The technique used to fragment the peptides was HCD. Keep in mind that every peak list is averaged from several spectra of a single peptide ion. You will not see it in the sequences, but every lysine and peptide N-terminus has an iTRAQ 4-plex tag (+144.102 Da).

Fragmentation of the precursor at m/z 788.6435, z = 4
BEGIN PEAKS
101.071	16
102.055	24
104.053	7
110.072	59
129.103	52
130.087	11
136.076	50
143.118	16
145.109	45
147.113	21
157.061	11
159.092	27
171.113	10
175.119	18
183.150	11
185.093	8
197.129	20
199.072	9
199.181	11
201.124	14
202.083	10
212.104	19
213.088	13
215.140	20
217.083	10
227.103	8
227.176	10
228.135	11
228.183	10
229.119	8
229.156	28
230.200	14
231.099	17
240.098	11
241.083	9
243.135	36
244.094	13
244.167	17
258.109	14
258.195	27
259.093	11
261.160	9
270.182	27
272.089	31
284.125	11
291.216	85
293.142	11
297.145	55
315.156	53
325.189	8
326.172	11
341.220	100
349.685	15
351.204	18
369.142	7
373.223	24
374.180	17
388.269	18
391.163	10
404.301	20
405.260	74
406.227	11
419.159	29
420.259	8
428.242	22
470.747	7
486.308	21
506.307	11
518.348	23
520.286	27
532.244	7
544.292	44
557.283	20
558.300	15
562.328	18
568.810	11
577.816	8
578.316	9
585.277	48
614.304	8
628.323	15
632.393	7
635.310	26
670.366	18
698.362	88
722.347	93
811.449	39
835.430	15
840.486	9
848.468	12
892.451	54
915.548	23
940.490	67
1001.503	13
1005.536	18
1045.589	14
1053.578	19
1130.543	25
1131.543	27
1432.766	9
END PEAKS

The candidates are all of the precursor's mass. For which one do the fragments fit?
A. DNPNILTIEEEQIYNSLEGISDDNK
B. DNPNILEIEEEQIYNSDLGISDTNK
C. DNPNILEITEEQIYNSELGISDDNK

(C)
Per candidate, the matched b and y ions number 11 for A, 9 for B and 14 for C.

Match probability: 99%
Annotation: 101.071 = imm Q, 102.055 = imm E, 136.076 = imm Y, 145.109 = whole tag, 291.216 = y1, 325.189 = PNI internal, 341.220 = NIL internal, 374.180 = b2, 405.260 = y2, 520.286 = y3, 557.283 = a4, 585.277 = b4, 635.310 = y4, 670.366 = a5, 698.362 = b5, 722.347 = y5, 811.449 = b6, 835.430 = y6, 892.451 = y7, 940.490 = b7, 1005.536 = y8, 1053.578 = b8